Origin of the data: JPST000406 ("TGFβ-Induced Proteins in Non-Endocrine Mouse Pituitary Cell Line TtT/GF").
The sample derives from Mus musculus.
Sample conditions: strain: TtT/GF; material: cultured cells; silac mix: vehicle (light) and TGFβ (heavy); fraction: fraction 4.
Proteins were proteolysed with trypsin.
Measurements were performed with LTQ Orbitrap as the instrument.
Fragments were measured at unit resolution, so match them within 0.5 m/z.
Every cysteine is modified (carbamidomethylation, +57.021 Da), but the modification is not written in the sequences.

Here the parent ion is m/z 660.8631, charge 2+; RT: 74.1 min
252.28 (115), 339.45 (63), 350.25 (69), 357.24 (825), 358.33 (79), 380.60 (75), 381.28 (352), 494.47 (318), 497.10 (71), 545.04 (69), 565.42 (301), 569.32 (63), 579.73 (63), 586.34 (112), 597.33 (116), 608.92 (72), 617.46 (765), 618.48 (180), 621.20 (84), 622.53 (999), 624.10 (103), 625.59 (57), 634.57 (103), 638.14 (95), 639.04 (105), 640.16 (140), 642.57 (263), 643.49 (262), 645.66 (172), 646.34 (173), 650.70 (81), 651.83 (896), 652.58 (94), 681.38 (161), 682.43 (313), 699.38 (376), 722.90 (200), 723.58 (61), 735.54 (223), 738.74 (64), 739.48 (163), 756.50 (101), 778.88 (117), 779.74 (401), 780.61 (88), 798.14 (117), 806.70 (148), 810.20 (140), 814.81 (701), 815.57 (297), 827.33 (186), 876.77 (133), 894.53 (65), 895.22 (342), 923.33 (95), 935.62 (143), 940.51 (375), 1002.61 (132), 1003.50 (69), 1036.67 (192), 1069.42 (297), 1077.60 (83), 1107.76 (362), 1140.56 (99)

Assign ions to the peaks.
- y2 +AR[Label:13C(6)], 252.28
- y3 +E, 381.28
- y4 +L, 494.47
- y5 +A, 565.42
- y6 +G, 622.53
- y7 +L, 735.54
- y8 +A, 806.70
- y9 +E, 935.62
- y10 +T, 1036.67
- y11 +A, 1107.76
- b6, 586.34
- b7 +L, 699.38
- b8 +G, 756.50
- b9 +A, 827.33
- b10 +L, 940.51
- b12 +EA, 1140.56
- b6-NH3, 569.32
- b7-H2O, 681.38
- b7-NH3, 682.43
- b8-NH3, 739.48
- precursor-H2O^2+, 651.83

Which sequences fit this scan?
NVATEALGALEAR[Label:13C(6)] 99%

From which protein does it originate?
Receptor expression-enhancing protein 6 (Reep6, Q9JM62), residues 16 to 28.

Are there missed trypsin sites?
There are none.

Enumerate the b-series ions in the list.
b6, b7, b8, b9, b10 and b12.

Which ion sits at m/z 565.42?
m/z 565.42 is identified as y5, representing the last 5 residues (ALEAR), charge 1+.